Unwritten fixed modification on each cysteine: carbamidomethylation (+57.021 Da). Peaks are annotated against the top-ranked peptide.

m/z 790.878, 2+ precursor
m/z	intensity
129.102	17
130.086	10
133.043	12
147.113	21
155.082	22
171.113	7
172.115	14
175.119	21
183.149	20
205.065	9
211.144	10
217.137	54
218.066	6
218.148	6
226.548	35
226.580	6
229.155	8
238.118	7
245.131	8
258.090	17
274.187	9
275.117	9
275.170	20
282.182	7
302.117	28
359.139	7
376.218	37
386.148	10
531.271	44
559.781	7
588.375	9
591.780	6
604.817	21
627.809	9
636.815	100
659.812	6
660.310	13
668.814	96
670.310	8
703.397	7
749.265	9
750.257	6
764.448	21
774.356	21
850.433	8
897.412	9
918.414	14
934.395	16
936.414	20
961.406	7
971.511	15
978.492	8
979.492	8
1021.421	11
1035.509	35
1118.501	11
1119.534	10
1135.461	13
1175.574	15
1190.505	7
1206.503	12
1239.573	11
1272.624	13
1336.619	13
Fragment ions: y1 147.113; y2 218.148; y3 275.170; y4 376.218; y6 588.375; y7 703.397; y8 850.433; y10 978.492; y11 1035.509; y12++ 591.780; y13 1239.573; y14 1336.619; y14++ 668.814; b2 245.131; y1-H2O 129.102; y1-NH3 130.086; y11-CH4SO 971.511; y12-CH4SO++ 559.781; y13-CH4SO 1175.574; y14-CH4SO 1272.624; y14-CH4SO++ 636.815; y14-H2O++ 659.812; y14-NH3++ 660.310; a2 217.137; int(PGM(+15.99)) 302.117; int(PGM(+15.99)G) 359.139; y10 M+1 979.492
Interpretation: MIPGM(+15.99)GGAM(+15.99)DLVTGAK (secure)
Mods: oxidation on M5 and oxidation on M9; Monoisotopic mass: 1579.7408 Da; Intensity explained: 54%; Bonds covered: 12 of 15; Protein: 3-oxoacid CoA-transferase, B subunit (Ferpe_0537, H9UAY2); Organism: Fervidobacterium pennivorans; Neutral mass: 1579.741 Da; Order not fixed by the main ion series: M1-I2, G7-A8, L11-V12

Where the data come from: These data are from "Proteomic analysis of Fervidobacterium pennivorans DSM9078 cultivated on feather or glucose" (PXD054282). The sample was sourced from Fervidobacterium pennivorans DSM 9078. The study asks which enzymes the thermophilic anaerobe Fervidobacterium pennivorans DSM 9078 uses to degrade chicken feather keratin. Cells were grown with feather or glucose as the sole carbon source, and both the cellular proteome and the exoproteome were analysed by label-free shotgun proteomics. Recorded for this sample: strain: DSM 9078; genome: CP003260. Digestion protease: trypsin. Spectra were acquired on Orbitrap Exploris 480.